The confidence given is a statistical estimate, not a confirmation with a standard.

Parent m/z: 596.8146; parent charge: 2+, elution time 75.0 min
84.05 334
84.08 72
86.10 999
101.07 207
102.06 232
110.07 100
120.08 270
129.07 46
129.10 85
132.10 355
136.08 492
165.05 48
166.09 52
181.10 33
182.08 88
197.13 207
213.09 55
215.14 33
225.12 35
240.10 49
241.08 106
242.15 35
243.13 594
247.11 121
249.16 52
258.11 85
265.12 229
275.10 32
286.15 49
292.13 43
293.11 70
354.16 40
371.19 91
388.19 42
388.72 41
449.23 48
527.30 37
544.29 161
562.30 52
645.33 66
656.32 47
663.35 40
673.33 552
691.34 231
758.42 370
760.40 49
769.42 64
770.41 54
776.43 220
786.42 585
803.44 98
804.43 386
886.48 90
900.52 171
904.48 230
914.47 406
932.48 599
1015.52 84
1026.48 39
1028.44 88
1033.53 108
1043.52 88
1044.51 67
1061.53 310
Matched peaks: 132.10: y1 +L | 900.52: y7 | 293.11: b2 +EY | 562.30: b4 +LR | 691.34: b5 +E | 804.43: b6 +I | 932.48: b7 +Q | 1061.53: b8 +E | 243.13: y2-H2O | 371.19: y3-H2O | 769.42: y6-H2O | 770.41: y6-NH3 | 275.10: b2-H2O | 388.19: b3-H2O | 544.29: b4-H2O | 673.33: b5-H2O | 786.42: b6-H2O | 914.47: b7-H2O | 1043.52: b8-H2O | 1044.51: b8-NH3 | 102.06: a1 | 265.12: a2 | 663.35: a5 | 776.43: a6 | 904.48: a7 | 1033.53: a8 | 240.10: internal QE-H2O | 242.15: internal IQ | 258.11: internal QE | 286.15: internal RE | 527.30: internal REIQ | 84.05: imm. E-H2O | 86.10: imm. L/I | 101.07: imm. Q | 136.08: imm. Y
Potential peptides:
#1 EYLREIQEL	confident
Modifications: none; Monoisotopic mass: 1191.6136 Da; Mass error: +0.9 ppm; Matched intensity: 77%; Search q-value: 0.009; Source protein: Vacuolar protein sorting-associated protein 16 homolog (VPS16, Q9H269); Protein positions: 365-373; Organism: Homo sapiens

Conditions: Species sampled: Homo sapiens. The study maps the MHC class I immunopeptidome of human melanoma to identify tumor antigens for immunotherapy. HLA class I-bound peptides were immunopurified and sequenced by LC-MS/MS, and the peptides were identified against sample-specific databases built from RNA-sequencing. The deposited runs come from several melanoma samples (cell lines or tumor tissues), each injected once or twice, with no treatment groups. Sample conditions: extract: MHC class I immunoprecipitated peptides. Proteolytic digestion was not part of the sample preparation. The instrument in this experiment was orbitrap.